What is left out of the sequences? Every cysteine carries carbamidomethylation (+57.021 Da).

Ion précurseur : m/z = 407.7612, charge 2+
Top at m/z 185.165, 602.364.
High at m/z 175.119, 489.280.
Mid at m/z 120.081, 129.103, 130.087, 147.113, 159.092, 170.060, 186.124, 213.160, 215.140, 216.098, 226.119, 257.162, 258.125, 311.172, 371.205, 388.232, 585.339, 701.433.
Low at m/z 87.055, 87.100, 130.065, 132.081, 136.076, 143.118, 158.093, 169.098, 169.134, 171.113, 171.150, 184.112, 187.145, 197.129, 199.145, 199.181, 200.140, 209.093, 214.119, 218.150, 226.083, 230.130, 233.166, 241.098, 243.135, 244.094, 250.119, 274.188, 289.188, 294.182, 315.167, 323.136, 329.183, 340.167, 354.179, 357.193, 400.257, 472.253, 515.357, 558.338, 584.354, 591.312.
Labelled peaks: 175.12: y1; 274.19: y2; 388.23: y3; 489.28: y4; 602.36: y5; 701.43: y6; 213.16: b2; 158.09: y1-NH3; 257.16: y2-NH3; 371.21: y3-NH3; 472.25: y4-NH3; 584.35: y5-H2O; 585.34: y5-NH3; 185.17: a2; 186.12: int NV-CO; 187.15: int IT-CO; 197.13: int IT-H2O; 214.12: int NV; 215.14: int IT; 216.10: int TN; 311.17: int ITN-H2O; 315.17: int TNV; 329.18: int ITN; 87.06: Imm-N
Sequence: LVITNVR
Match confidence: very high, 99%
Could also be: nothing close
Error: +0.7 ppm; Matched intensity: 61%; Bonds covered: 6 of 6; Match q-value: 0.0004; Taxon: Fusobacterium nucleatum; Neutral mass: 813.508 Da; Order not shown by the fragments: none

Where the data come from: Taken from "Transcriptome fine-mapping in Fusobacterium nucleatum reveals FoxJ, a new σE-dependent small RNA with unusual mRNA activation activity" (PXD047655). In terms of species, the sample is from Fusobacterium nucleatum subsp. nucleatum ATCC 23726. Sample conditions: strain: ATCC 23726; material: cells; genome: NZ_CP028109.1. Protein cleavage by trypsin. The fragmentation method was HCD, and the measurements were made on Orbitrap Fusion.